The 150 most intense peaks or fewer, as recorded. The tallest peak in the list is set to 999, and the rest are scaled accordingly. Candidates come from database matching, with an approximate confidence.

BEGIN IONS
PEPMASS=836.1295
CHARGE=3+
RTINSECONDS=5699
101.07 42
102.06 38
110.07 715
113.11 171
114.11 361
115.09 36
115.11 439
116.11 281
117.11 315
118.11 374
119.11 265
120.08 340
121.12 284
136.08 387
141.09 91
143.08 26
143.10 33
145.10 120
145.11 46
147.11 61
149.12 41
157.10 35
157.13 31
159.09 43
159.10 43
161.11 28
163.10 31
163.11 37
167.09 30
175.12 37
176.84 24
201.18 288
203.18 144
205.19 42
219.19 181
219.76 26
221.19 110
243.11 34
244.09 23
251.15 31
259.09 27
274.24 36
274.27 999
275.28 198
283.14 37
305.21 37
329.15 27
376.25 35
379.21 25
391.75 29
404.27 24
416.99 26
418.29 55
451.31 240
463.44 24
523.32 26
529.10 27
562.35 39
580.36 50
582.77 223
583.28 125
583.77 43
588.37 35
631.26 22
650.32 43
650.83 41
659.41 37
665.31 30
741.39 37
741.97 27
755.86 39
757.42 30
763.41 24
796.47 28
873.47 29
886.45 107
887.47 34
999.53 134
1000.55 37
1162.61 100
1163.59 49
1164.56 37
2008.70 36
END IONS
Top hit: (+304.21)-AFYAELYHIISSNLEK(+304.21) (99%)
PTMs: an iTRAQ 8-plex tag on the N-terminus and an iTRAQ 8-plex tag on K16
Monoisotopic mass: 2505.3729 Da
Taxon: Homo sapiens
Order not shown by the fragments: Y3-A4, H8-I10, S11-L14
Peak assignments: 110.07 (H immonium) | 115.11 (tag reporter) | 136.08 (Y immonium) | 118.11 (tag reporter) | 114.11 (tag reporter) | 117.11 (tag reporter) | 121.12 (tag reporter) | 116.11 (tag reporter) | 119.11 (tag reporter) | 451.31 (y1) | 113.11 (tag reporter) | 999.53 (b6) | 886.45 (b5) | 1162.61 (b7) | 580.36 (y2) | 562.35 (y2-H2O) | 102.06 (E immonium) | 305.21 (cleaved tag) | 376.25 (b1) | 757.42 (b4) | 523.32 (b2) | 763.41 (b10++)

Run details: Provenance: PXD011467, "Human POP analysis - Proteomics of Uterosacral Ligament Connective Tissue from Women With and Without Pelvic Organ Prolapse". Sample: Homo sapiens. Sample conditions: material: uterosacral ligament connective tissue. The protease here was trypsin. Source instrument: Q Exactive.